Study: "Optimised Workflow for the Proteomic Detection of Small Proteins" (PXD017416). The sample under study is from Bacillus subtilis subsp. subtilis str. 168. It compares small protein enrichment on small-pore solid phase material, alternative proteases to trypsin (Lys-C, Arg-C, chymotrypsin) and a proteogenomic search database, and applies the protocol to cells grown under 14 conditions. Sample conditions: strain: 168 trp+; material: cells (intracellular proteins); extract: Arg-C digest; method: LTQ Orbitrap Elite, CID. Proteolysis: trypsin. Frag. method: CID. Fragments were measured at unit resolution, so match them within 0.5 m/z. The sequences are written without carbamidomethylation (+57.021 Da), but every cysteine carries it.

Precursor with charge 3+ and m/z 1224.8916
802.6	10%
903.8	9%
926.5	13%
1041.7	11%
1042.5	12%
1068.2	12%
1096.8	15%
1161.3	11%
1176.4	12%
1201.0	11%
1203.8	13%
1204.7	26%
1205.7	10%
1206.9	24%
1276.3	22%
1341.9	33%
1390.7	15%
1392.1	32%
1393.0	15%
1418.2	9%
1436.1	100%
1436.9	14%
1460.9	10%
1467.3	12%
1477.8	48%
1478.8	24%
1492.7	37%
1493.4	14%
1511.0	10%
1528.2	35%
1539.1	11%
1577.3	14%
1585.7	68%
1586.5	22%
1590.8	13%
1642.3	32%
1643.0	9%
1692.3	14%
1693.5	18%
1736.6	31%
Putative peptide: unassigned